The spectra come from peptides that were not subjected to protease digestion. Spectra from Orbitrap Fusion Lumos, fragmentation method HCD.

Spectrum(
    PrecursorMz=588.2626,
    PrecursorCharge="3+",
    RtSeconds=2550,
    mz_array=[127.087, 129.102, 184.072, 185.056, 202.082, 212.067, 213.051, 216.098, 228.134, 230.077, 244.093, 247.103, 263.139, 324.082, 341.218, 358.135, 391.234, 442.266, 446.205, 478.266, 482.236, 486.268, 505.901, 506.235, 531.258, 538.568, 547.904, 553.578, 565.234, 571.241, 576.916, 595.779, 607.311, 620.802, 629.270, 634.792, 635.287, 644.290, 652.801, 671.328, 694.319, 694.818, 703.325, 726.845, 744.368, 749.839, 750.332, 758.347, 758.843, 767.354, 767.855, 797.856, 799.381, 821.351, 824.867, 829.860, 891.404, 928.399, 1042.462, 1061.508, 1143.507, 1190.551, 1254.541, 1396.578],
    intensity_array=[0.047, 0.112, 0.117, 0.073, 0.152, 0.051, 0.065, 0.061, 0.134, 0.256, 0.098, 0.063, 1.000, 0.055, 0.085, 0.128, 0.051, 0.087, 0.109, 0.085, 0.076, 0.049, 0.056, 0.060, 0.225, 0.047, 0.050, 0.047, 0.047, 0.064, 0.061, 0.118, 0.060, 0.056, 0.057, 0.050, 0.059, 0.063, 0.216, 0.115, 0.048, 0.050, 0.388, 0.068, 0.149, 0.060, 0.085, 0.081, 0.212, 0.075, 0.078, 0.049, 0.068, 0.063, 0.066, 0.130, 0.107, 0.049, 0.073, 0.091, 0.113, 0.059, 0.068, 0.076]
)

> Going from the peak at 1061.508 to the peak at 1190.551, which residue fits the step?
The separation is 129.043, consistent with glutamate (E) at residue mass 129.043.

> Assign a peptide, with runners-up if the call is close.
NDQTNEGIM(ox)HESKPF - high, 99%

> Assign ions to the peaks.
263.139,y2
391.234,y3
478.266,y4
607.311,y5
744.368,y6
891.404,y7
446.205,y7^2+
1061.508,y9
531.258,y9^2+
1190.551,y10
595.779,y10^2+
652.801,y11^2+
703.325,y12^2+
767.354,y13^2+
824.867,y14^2+
230.077,b2
358.135,b3
620.802,y11-64^2+
644.290,y11-17^2+
671.328,y12-64^2+
694.319,y12-18^2+
694.818,y12-17^2+
758.347,y13-18^2+
758.843,y13-17^2+
212.067,b2-18
213.051,b2-17
202.082,a2
216.098,internal TN
244.093,internal DQ
482.236,internal HESK
767.855,y13^2+ iso1

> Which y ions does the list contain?
y2, y3, y4, y5, y6, y7, y9, y10, y11, y12, y13 and y14.